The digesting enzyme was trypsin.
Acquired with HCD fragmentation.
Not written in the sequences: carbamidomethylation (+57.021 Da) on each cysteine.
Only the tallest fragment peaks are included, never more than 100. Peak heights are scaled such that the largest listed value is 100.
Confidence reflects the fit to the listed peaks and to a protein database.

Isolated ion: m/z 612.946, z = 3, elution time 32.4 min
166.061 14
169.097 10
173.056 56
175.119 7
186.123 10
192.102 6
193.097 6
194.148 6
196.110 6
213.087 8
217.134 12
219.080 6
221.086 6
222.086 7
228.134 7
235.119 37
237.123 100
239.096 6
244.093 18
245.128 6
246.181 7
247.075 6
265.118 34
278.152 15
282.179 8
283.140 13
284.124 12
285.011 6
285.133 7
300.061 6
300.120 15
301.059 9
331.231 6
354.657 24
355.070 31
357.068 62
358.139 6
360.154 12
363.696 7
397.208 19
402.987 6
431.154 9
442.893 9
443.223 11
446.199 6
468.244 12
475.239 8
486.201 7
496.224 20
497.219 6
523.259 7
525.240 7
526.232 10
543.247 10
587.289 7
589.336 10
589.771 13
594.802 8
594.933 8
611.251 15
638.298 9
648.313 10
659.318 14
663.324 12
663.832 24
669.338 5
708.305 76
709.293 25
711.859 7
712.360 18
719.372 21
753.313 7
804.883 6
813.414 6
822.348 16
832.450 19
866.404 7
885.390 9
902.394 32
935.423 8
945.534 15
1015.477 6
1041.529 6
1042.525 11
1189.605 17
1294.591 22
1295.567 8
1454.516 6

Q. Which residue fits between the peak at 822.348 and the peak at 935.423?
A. They sit 113.075 apart, and that matches leucine or isoleucine (L/I) (residue mass 113.084).

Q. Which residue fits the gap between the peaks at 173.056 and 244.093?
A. The gap comes to 71.037. The residue that fits is alanine (A), residue mass 71.037.

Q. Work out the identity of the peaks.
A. y2 (278.152), y4 (496.224), y5 (611.251), y6 (708.305), y6++ (354.657), y7 (822.348), y8 (935.423), y11 (1294.591), b2 (173.056), b3 (244.093), b4 (358.139), b6 (543.247), b9 (902.394), b10 (1015.477), b6-H2O (525.240), b6-NH3 (526.232), b9-NH3 (885.390), PDS internal (300.120), PFD internal (360.154)

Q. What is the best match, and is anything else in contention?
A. DGANGKPFDINPDSMMK
Confidence: almost certain

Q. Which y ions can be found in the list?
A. y2, y4, y5, y6, y7, y8 and y11.

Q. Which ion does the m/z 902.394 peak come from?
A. Identity of m/z 902.394: b9 - the first 9 residues (DGANGKPFD), charge 1+.

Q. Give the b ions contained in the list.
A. b2, b3, b4, b6, b9 and b10.

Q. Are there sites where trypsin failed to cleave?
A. The peptide contains none.